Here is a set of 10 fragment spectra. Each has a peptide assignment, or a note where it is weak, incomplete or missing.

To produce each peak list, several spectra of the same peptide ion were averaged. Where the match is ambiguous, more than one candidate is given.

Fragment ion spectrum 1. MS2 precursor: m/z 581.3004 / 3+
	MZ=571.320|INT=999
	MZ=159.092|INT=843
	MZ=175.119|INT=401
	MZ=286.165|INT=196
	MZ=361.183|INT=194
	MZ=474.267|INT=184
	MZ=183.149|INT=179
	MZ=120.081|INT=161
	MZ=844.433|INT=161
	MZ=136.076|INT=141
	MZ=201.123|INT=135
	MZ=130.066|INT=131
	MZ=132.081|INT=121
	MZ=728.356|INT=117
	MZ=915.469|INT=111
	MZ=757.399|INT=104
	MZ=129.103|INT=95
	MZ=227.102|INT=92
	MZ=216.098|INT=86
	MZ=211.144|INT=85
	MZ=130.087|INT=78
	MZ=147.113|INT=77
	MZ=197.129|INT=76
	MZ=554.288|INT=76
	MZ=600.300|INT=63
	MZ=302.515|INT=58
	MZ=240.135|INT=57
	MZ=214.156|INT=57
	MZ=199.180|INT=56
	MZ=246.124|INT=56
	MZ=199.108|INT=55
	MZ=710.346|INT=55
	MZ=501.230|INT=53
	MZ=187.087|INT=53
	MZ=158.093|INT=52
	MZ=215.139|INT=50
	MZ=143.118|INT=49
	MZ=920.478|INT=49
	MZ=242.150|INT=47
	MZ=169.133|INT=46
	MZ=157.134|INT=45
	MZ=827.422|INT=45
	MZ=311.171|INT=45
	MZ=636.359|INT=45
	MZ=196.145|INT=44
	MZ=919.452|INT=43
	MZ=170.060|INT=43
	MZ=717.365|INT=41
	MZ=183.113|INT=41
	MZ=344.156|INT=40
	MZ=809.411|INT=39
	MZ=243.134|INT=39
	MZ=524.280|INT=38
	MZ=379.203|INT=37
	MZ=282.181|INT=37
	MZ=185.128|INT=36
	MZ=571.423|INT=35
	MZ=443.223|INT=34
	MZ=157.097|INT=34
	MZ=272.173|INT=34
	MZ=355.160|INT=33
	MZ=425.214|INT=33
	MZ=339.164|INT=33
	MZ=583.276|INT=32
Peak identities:
- 175.119: y1+
- 361.183: y3+
- 474.267: y4+
- 571.320: y5+
- 286.165: y5++
- 757.399: y6+
- 379.203: y6++
- 844.433: y7+
- 915.469: y8+
- 501.230: b5+
- 600.300: b6+
- 728.356: b8+
- 827.422: b9+
- 158.093: y1-NH3+
- 344.156: y3-NH3+
- 554.288: y5-NH3+
- 355.160: b4-H2O+
- 583.276: b6-NH3+
- 710.346: b8-H2O+
- 809.411: b9-H2O+
- 129.103: internal VG-CO
- 157.097: internal VG
- 157.134: internal IA-CO
- 183.113: internal IS-H2O
- 183.149: internal PI-CO
- 185.128: internal IA
- 201.123: internal IS
- 211.144: internal PI
- 216.098: internal SQ
- 242.150: internal AVA
- 282.181: internal PIA
- 159.092: W immonium
Rank 1: N[Deamidated]GISQVGAVASWPIADR (prob. 0.98)
Monoisotopic mass: 1740.8795 Da
Order taken from the database: N1-Q5, G7-A8, A15-D16

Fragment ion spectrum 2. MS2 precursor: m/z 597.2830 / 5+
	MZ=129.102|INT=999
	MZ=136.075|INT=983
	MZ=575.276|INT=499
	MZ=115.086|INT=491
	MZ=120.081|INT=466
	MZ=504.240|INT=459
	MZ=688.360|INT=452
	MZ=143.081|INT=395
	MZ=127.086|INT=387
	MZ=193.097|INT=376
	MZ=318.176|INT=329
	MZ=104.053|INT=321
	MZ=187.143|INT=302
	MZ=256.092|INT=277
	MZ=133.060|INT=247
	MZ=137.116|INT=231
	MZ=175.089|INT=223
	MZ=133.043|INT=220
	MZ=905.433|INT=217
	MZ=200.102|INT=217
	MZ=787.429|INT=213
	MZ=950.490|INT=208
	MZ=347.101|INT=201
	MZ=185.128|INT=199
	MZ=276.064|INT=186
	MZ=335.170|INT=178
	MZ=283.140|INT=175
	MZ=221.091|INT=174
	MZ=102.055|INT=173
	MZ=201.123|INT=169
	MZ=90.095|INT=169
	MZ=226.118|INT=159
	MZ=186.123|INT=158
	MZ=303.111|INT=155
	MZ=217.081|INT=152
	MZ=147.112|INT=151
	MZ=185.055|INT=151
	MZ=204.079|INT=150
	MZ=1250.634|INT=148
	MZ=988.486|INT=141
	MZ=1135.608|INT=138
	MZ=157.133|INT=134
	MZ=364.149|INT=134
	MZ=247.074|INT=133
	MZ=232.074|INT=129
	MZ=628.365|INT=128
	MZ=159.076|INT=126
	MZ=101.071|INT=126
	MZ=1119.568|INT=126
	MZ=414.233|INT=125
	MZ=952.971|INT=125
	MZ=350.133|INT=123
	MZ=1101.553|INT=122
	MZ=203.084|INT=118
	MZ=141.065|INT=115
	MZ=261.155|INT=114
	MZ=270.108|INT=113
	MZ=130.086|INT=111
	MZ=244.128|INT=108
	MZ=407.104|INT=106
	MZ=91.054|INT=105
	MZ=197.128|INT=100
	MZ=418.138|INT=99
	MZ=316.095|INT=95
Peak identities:
- 147.112: y1+
- 261.155: y2+
- 318.176: y3+
- 504.240: y5+
- 575.276: y6+
- 688.360: y7+
- 787.429: y8+
- 950.490: y9+
- 1135.608: y11+
- 1250.634: y12+
- 952.971: y17++
- 988.486: y18++
- 129.102: y1-H2O+
- 130.086: y1-NH3+
- 244.128: y2-NH3+
- 201.123: a2+
- 303.111: internal C[Carbamidomethyl]AA
- 347.101: internal DC[Carbamidomethyl]A
- 364.149: internal SEF
- 418.138: internal DC[Carbamidomethyl]AA
- 102.055: E immonium
- 104.053: M immonium
- 120.081: F immonium
- 133.043: C(cam) immonium
- 136.075: Y immonium
Rank 1: DITLAM[Oxidation]DC[Carbamidomethyl]AASEFYKDGKYVLAGEGNK (prob. 0.90)
Monoisotopic mass: 2981.3787 Da
Order taken from the database: D1-A9, S11-K15, G17-K18, G23-E24

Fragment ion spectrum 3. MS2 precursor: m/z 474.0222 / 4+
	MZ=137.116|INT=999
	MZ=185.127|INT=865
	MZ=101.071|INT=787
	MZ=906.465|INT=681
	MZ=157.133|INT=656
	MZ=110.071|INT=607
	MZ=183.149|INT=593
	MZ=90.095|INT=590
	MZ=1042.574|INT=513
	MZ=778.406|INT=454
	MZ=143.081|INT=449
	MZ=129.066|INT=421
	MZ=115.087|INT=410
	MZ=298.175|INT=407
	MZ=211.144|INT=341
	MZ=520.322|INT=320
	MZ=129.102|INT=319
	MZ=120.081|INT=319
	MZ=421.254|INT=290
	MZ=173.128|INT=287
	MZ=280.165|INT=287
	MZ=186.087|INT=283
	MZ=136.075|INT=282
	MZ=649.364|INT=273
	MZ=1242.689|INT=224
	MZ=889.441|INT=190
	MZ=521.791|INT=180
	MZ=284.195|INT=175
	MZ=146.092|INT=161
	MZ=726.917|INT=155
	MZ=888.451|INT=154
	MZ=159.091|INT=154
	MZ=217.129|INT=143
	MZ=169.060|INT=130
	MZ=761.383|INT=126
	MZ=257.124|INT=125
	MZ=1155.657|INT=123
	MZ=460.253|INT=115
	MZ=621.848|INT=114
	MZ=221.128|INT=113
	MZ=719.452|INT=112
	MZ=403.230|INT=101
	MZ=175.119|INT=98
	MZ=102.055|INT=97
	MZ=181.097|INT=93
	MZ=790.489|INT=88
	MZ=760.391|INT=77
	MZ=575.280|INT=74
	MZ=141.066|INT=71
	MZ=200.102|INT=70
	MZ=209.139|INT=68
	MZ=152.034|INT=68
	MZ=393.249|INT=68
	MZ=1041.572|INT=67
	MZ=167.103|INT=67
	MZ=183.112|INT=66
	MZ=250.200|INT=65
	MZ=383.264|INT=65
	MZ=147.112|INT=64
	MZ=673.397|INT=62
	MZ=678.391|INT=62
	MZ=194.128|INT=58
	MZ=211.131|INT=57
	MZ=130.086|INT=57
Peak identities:
- 284.195: y2+
- 421.254: y3+
- 211.131: y3++
- 520.322: y4+
- 649.364: y5+
- 217.129: y5+++
- 778.406: y6+
- 906.465: y7+
- 1042.574: y8+
- 521.791: y8++
- 1155.657: y9+
- 1242.689: y10+
- 621.848: y10++
- 678.391: y11++
- 726.917: y12++
- 185.127: b2+
- 760.391: y6-H2O+
- 761.383: y6-NH3+
- 888.451: y7-H2O+
- 889.441: y7-NH3+
- 157.133: a2+
- 115.087: internal AA-CO
- 129.066: internal AG
- 143.081: internal AA
- 183.149: internal PL-CO
- 186.087: internal GQ
- 200.102: internal AAG
- 211.144: internal PL
- 250.200: internal IK[Label:13C(6)15N(2)]
- 257.124: internal AGQ
- 280.165: internal PLS-H2O
- 298.175: internal PLS
- 101.071: Q immonium
- 102.055: E immonium
- 110.071: H immonium
Rank 1: IAAGQPLSIK[Label:13C(6)15N(2)]QEEVHVR[Label:13C(6)15N(4)] (prob. 0.99)
Monoisotopic mass: 1892.0599 Da
Order taken from the database: I1-A2, A3-Q5, V16-R17

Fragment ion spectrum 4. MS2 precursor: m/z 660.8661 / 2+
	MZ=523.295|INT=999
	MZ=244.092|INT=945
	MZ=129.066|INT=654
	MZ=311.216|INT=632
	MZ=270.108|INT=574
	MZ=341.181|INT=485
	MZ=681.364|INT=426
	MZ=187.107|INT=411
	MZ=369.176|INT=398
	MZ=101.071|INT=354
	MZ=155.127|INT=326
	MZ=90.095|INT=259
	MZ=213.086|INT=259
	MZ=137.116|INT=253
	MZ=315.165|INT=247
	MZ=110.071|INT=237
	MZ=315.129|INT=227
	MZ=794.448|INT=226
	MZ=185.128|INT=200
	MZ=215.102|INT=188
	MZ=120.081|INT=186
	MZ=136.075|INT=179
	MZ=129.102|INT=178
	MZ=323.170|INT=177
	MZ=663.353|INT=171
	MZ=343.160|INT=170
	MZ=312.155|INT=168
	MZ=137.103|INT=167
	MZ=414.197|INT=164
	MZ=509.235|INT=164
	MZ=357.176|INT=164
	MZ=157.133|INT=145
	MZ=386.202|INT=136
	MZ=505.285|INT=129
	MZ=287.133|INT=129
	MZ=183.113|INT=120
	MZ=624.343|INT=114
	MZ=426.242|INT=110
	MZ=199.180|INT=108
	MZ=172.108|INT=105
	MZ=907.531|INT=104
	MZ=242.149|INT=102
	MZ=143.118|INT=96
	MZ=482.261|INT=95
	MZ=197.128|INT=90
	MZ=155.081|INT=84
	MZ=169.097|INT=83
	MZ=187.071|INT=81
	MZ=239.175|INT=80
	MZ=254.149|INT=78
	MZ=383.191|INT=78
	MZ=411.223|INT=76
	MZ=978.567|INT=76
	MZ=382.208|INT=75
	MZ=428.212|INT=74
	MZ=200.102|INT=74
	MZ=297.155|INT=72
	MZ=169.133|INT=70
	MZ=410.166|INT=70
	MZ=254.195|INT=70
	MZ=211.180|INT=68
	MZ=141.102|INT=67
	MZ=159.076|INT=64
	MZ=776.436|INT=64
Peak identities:
- 155.127: y1+
- 254.195: y2+
- 311.216: y3+
- 426.242: y4+
- 523.295: y5+
- 624.343: y6+
- 681.364: y7+
- 794.448: y8+
- 907.531: y9+
- 978.567: y10+
- 129.066: b2+
- 244.092: b3+
- 343.160: b4+
- 414.197: b5+
- 137.116: y1-H2O+
- 505.285: y5-H2O+
- 663.353: y7-H2O+
- 776.436: y8-H2O+
- 101.071: a2+
- 315.165: a4+
- 386.202: a5+
- 157.133: internal AL-CO
- 159.076: internal GT
- 185.128: internal AL
- 187.071: internal AD
- 187.107: internal DV-CO
- 213.086: internal PD
- 215.102: internal DV
- 270.108: internal PDG
- 357.176: internal ADVA
- 369.176: internal PDGV
Rank 1: GADVALIGTPDGVK[Label:13C(6)15N(2)] (prob. 0.99)
Monoisotopic mass: 1319.7176 Da
Order taken from the database: G1-A2

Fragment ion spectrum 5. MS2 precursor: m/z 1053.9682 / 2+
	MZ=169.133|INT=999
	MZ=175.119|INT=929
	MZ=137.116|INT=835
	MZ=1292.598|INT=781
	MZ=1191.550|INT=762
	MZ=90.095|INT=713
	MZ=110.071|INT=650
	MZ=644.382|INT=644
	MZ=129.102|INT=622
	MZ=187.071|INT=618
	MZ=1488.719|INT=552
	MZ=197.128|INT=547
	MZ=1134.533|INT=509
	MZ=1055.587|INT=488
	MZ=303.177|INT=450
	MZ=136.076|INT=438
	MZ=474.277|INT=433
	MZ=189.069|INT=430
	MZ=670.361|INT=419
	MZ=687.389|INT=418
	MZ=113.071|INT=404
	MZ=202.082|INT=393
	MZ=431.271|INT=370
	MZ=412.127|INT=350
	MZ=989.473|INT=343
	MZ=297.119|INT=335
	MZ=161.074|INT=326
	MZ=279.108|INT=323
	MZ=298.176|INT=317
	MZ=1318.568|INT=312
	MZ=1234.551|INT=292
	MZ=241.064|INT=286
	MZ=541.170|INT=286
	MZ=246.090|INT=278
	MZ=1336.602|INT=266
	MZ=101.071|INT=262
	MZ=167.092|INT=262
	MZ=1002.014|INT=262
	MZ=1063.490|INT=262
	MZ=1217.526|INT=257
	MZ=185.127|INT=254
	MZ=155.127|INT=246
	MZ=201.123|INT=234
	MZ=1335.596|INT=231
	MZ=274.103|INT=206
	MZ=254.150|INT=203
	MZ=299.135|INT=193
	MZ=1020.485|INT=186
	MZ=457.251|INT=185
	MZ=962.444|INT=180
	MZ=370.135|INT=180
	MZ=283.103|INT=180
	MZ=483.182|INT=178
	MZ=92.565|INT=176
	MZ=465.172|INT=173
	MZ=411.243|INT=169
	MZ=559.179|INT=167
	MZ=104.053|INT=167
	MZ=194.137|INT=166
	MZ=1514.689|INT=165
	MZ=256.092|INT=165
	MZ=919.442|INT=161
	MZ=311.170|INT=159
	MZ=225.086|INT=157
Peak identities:
- 175.119: y1+
- 303.177: y2+
- 431.271: y3+
- 644.382: y5+
- 919.442: y7+
- 1020.485: y8+
- 1134.533: y9+
- 1191.550: y10+
- 1292.598: y11+
- 1488.719: y13+
- 189.069: b2+
- 246.090: b3+
- 161.074: a2+
- 298.176: internal PVT
- 311.170: internal NPV
- 101.071: Q immonium
- 104.053: M immonium
Rank 1: GMGES[Carbamyl]NPVTGNTC[Carbamidomethyl]DNVKQR (prob. 0.99)
Monoisotopic mass: 2105.9219 Da
Order taken from the database: G1-M2, E4-N6, P7-V8, C13-D14, N15-V16

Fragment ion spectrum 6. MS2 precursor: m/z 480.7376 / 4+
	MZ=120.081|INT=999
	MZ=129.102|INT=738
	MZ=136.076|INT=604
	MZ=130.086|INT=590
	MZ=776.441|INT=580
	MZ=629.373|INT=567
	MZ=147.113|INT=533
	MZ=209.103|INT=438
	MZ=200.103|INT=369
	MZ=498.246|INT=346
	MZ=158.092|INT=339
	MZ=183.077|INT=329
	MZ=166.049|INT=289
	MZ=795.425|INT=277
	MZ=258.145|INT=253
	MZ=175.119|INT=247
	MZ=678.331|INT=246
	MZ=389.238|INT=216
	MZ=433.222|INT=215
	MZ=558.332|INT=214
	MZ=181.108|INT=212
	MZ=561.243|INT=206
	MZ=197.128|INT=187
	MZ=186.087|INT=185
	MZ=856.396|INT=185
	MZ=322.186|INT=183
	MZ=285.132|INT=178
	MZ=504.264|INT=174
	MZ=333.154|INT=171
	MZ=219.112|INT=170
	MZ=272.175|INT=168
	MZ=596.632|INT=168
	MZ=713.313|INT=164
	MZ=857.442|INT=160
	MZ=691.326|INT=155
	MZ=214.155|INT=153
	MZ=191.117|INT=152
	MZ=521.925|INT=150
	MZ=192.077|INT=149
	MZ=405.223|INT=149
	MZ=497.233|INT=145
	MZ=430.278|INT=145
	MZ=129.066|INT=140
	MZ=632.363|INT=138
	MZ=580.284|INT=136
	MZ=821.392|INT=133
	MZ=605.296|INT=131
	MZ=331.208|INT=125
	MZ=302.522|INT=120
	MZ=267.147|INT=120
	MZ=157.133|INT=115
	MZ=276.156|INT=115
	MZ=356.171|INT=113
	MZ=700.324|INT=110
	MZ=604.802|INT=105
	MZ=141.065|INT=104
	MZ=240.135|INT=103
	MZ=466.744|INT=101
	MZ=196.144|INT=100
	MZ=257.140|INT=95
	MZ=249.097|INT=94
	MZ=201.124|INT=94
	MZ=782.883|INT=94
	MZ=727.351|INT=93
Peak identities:
- 147.113: y1+
- 276.156: y2+
- 389.238: y3+
- 504.264: y4+
- 632.363: y5+
- 795.425: y6+
- 466.744: y7++
- 700.324: y10++
- 200.103: b2+
- 129.102: y1-H2O+
- 130.086: y1-NH3+
- 258.145: y2-H2O+
- 691.326: y10-H2O++
- 183.077: b2-NH3+
- 322.186: internal IAH
- 356.171: internal AHF
- 120.081: F immonium
- 136.076: Y immonium
Rank 1: AQIAHFFE[Carboxy]HYKDLEK (prob. 0.99)
Monoisotopic mass: 1918.9214 Da
Order taken from the database: A1-Q2, I3-H5, F6-E8

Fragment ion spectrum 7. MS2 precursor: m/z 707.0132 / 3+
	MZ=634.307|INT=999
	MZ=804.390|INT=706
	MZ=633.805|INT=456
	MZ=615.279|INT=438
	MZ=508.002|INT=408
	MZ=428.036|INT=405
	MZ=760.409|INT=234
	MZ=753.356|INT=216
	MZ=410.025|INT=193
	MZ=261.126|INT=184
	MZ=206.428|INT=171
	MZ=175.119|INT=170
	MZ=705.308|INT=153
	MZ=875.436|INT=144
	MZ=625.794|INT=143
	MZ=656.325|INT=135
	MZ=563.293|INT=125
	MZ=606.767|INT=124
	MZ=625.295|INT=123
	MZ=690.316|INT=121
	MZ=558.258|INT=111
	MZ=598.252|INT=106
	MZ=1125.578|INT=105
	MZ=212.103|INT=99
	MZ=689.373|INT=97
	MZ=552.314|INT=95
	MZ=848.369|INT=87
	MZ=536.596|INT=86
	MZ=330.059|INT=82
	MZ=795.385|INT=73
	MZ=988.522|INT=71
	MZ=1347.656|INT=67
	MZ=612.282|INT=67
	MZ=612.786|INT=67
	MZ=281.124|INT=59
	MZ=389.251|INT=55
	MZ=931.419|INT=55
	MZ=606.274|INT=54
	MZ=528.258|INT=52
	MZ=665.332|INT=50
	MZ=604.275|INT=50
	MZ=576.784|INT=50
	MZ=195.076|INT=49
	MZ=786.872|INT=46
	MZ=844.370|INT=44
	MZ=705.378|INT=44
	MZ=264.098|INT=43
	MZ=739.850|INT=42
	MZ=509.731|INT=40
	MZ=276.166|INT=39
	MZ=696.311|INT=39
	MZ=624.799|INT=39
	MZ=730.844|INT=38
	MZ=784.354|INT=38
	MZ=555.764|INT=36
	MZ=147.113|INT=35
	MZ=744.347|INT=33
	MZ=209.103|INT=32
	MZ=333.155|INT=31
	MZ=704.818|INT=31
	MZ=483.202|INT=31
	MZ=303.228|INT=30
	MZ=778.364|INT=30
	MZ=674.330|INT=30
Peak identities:
- 175.119: y1+
- 276.166: y2+
- 389.251: y3+
- 552.314: y4+
- 689.373: y5+
- 760.409: y6+
- 875.436: y7+
- 988.522: y8+
- 1125.578: y9+
- 563.293: y9++
Rank 1: LIT[Phospho]LGKAH[Phospho]HLDAHYITR (prob. 0.90)
Monoisotopic mass: 2118.0177 Da
Order taken from the database: L1-H8

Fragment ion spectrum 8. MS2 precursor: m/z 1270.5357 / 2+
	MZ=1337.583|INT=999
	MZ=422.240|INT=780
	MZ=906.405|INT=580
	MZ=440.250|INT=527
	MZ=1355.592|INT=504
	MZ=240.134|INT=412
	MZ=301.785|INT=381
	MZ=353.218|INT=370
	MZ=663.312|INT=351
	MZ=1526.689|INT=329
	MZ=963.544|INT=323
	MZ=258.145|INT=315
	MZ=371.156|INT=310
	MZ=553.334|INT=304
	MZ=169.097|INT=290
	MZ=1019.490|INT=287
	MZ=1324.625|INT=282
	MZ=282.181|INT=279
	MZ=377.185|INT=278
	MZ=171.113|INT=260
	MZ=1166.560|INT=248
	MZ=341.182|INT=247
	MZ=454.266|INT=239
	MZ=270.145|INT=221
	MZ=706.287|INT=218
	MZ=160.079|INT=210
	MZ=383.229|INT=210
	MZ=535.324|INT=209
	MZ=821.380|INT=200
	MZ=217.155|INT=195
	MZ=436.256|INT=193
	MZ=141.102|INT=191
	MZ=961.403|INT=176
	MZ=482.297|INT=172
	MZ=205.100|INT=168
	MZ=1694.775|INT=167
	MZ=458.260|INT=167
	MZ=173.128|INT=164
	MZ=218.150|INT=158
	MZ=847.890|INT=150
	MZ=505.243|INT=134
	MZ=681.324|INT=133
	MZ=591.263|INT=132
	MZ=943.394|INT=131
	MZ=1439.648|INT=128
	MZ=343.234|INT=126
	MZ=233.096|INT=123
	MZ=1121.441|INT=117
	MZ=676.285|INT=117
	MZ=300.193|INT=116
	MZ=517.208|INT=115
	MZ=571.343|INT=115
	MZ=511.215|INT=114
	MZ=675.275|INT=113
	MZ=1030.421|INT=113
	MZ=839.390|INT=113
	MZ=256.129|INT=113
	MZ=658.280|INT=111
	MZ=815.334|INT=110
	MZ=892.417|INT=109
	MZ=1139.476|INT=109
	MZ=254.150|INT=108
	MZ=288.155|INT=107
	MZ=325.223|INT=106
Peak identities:
- 218.150: y2+
- 591.263: y5+
- 706.287: y6+
- 906.405: y8+
- 1019.490: y9+
- 1166.560: y10+
- 1324.625: y12+
- 1439.648: y13+
- 1526.689: y14+
- 1694.775: y16+
- 847.890: y16++
Rank 1: LVMSCMT[Phospho]PASDGTFISIDDEEAK (prob. 0.65); LVMS[Phospho]CMTPASDGTFISIDDEEAK (prob. 0.20)
Too few site-determining ions to place the modification firmly.

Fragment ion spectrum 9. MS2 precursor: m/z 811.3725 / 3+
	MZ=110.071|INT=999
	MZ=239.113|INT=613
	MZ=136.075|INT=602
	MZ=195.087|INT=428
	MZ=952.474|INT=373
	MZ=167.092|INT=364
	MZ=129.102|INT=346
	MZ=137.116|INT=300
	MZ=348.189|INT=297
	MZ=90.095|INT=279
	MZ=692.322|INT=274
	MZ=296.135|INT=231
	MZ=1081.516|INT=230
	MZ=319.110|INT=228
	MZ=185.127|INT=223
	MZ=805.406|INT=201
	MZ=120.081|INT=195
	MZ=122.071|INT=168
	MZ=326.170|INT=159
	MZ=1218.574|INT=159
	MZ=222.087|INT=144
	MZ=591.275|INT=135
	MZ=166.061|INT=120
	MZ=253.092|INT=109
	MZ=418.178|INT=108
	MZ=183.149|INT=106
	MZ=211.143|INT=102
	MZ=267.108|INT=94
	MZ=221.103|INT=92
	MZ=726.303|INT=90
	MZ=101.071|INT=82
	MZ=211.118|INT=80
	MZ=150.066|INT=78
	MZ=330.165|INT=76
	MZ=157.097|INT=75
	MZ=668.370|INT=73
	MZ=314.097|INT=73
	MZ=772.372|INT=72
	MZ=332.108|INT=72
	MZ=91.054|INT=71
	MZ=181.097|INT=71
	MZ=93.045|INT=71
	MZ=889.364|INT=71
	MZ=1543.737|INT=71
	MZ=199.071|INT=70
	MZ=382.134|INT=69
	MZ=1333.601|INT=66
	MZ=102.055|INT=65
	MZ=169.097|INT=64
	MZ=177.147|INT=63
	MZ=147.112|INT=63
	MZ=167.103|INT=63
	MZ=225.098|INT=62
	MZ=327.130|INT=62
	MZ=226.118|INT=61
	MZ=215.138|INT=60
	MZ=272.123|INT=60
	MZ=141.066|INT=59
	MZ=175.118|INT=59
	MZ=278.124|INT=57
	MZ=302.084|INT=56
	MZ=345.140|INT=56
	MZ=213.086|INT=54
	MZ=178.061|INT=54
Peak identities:
- 185.127: y1+
- 348.189: y2+
- 591.275: y5+
- 692.322: y6+
- 805.406: y7+
- 952.474: y8+
- 1081.516: y9+
- 1218.574: y10+
- 1333.601: y11+
- 1543.737: y13+
- 772.372: y13++
- 239.113: b2+
- 296.135: b3+
- 726.303: b7+
- 889.364: b8+
- 221.103: b2-H2O+
- 278.124: b3-H2O+
- 211.118: a2+
- 129.102: internal GV-CO
- 157.097: internal GV
- 167.092: internal HG-CO
- 183.149: internal PL-CO
- 195.087: internal HG
- 211.143: internal PL
- 215.138: internal IT
- 225.098: internal DH-CO
- 253.092: internal DH
- 267.108: internal HE
- 272.123: internal GVD
- 314.097: internal DTD-H2O
- 326.170: internal PLD
- 332.108: internal DTD
- 345.140: internal TGGE
- 382.134: internal DHE
- 102.055: E immonium
- 110.071: H immonium
- 120.081: F immonium
- 136.075: Y immonium
Rank 1: THGVDTDYPLDHEFITGGEYR[Label:13C(6)15N(4)] (prob. 0.99)
Monoisotopic mass: 2431.0956 Da
Order taken from the database: T1-H2, V4-D7, P9-L10, G17-E19

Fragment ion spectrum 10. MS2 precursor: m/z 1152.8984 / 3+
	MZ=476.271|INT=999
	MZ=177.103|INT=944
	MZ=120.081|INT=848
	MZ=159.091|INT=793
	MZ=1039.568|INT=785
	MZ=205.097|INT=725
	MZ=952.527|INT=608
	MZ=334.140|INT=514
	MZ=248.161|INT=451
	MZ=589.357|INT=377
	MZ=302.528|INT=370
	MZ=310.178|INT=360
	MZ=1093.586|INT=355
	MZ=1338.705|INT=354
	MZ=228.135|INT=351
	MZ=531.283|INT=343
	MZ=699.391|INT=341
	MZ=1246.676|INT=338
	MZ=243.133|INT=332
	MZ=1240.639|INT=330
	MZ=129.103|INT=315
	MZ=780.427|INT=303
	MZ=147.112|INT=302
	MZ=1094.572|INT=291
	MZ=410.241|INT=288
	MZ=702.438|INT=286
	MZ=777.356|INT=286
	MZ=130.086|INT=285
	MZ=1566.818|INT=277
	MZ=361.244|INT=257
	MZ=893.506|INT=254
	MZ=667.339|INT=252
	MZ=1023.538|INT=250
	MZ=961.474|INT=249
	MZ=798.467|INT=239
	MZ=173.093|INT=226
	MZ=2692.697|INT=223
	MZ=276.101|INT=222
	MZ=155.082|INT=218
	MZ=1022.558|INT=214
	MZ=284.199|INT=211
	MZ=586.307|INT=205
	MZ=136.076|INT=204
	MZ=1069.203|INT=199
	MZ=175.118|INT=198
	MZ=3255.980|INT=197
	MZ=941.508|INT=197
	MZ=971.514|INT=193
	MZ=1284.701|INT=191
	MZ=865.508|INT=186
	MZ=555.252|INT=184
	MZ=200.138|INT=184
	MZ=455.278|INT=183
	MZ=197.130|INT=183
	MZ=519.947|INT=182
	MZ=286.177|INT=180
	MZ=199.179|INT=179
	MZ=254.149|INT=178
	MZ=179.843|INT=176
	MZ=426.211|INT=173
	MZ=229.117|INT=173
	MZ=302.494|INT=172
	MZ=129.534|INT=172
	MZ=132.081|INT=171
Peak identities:
- 147.112: y1+
- 248.161: y2+
- 361.244: y3+
- 476.271: y4+
- 589.357: y5+
- 702.438: y6+
- 865.508: y7+
- 952.527: y8+
- 1039.568: y9+
- 1338.705: y12+
- 1566.818: y14+
- 228.135: b2+
- 129.103: y1-H2O+
- 130.086: y1-NH3+
- 286.177: y5-H2O++
- 1022.558: y9-NH3+
- 200.138: a2+
- 229.117: internal ID
- 243.133: internal EL
- 120.081: F immonium
- 136.076: Y immonium
- 159.091: W immonium
Rank 1: [Carbamidomethyl]-GLNLSNEELAQTFTEWNNGELSSYLIDITK (prob. 0.60); GLNLSNEELAQTFTE[Carbamidomethyl]WNNGELSSYLIDITK (prob. 0.10); GLNLSNEE[Carbamidomethyl]LAQTFTEWNNGELSSYLIDITK (prob. 0.10); GLNLSNE[Carbamidomethyl]ELAQTFTEWNNGELSSYLIDITK (prob. 0.10)
Too few site-determining ions to place the modification firmly.

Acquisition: The biological source of the sample is Escherichia coli. Fragmentation method: HCD.